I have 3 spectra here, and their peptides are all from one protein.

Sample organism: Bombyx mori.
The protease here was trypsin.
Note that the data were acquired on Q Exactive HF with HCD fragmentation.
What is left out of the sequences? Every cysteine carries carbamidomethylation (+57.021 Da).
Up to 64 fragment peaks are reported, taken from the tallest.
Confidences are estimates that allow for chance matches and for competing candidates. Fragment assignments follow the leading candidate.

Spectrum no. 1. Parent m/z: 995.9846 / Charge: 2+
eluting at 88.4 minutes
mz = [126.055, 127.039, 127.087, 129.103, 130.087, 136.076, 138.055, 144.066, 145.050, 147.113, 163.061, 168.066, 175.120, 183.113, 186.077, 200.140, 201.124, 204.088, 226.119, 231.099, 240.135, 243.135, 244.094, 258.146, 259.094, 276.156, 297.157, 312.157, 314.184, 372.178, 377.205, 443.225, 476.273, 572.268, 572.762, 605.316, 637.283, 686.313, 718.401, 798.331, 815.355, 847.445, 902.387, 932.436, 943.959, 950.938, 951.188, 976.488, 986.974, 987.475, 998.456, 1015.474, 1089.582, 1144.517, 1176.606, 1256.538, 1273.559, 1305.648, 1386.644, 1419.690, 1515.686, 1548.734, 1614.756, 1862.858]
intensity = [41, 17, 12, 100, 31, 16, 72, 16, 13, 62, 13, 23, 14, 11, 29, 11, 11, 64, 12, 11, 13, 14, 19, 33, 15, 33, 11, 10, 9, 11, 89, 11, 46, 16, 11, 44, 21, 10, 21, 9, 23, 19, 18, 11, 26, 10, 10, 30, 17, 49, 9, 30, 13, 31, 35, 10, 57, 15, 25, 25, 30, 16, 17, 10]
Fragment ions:
147.113 y1 +K
276.156 y2 +E
377.205 y3 +T
476.273 y4 +V
605.316 y5 +E
718.401 y6 +I
847.445 y7 +E
976.488 y8 +E
1089.582 y9 +I
1176.606 y10 +S
1305.648 y11 +E
1419.690 y12 +N
1548.734 y13 +E
1862.858 y16 +ANE
200.140 b2 +KA
314.184 b3 +N
443.225 b4 +E
572.268 b5 +E
686.313 b6 +N
815.355 b7 +E
902.387 b8 +S
1015.474 b9 +I
1144.517 b10 +E
572.762 b10++
1273.559 b11 +E
637.283 b11++
1386.644 b12 +I
1515.686 b13 +E
1614.756 b14 +V
129.103 y1-H2O
130.087 y1-NH3
258.146 y2-H2O
183.113 b2-NH3
297.157 b3-NH3
798.331 b7-NH3
1256.538 b11-NH3
986.974 p-H2O++
987.475 p-NH3++
201.124 int SI
231.099 int TE
243.135 int IE
244.094 int NE
259.094 int EE
372.178 int IEE
Possible peptides:
1. KANEENESIEEIEVTEK - 99%

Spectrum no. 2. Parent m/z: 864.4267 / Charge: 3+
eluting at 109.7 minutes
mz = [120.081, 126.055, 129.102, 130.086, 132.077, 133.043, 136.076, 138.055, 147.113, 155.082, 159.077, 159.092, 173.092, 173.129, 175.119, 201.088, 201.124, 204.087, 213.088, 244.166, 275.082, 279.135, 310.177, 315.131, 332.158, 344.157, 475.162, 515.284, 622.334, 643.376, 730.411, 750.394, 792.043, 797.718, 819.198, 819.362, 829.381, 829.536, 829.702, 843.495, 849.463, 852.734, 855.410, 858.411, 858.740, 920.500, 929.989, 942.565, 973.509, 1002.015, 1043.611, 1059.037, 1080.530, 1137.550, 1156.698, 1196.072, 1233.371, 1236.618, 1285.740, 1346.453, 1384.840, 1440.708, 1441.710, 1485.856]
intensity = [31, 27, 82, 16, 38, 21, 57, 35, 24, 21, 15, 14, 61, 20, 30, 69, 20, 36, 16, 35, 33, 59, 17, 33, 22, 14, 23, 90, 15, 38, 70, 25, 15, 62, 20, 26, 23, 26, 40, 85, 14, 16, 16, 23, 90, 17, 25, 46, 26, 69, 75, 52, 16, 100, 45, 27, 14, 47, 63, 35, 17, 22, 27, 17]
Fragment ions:
147.113 y1 +K
244.166 y2 +P
515.284 y5 +PSS
643.376 y6 +K
730.411 y7 +S
843.495 y8 +L
942.565 y9 +V
1043.611 y10 +T
1156.698 y11 +L
1285.740 y12 +E
1485.856 y14 +TV
929.989 y17++ +DEE
973.509 y18++ +S
1002.015 y19++ +G
1059.037 y20++ +N
1196.072 y22++ +NC
797.718 y22+++
201.088 b2 +AE
315.131 b3 +N
475.162 b4 +C
129.102 y1-H2O
130.086 y1-NH3
173.092 a2
858.411 p-H2O+++
858.740 p-NH3+++
173.129 int TV-CO
201.124 int TV
275.082 int NC
133.043 imm C(cam)
Possible peptides:
1. AENCNGSDEETVELTVLSKPSSPK - 99%

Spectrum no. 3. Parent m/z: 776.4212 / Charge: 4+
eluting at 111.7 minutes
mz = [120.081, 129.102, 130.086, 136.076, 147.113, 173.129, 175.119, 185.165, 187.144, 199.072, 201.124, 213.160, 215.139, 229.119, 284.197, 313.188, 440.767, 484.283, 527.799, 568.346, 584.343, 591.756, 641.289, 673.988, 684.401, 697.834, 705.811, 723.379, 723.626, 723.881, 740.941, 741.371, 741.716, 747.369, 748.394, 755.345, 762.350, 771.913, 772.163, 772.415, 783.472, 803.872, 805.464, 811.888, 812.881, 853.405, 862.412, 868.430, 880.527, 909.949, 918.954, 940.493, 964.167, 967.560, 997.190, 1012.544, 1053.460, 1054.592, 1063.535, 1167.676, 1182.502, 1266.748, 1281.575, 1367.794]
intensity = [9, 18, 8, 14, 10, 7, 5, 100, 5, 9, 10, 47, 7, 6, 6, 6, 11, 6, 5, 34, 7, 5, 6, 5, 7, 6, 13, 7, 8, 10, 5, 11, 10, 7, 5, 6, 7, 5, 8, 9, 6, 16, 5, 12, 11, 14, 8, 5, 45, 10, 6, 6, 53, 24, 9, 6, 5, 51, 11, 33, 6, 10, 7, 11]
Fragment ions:
147.113 y1 +K
568.346 y6
783.472 y8 +SK
880.527 y9 +P
440.767 y9++
967.560 y10 +S
484.283 y10++
1054.592 y11 +S
527.799 y11++
1167.676 y12 +L
584.343 y12++
1266.748 y13 +V
1367.794 y14 +T
684.401 y14++
740.941 y15++ +I
805.464 y16++ +E
940.493 y27+++
964.167 y28+++ +A
723.379 y28++++
997.190 y29+++ +V
213.160 b2 +IV
284.197 b3 +A
697.834 b13++
747.369 b14++ +V
811.888 b15++ +E
868.430 b16++ +I
918.954 b17++ +T
741.716 b21+++
129.102 y1-H2O
130.086 y1-NH3
909.949 b17-H2O++
185.165 a2
771.913 p-H2O++++
772.163 p-NH3++++
173.129 int TV-CO
187.144 int IT-CO
201.124 int TV
215.139 int IT
229.119 int EV
313.188 int PSK
723.626 y28++++ iso1
723.881 y28++++ iso2
772.415 p-NH3++++ iso1
Possible peptides:
1. IVATNEHGKDEAEVEITVLSSPSKPGGPLK - 99%

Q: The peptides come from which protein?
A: Hemolin (A0A8R2M820).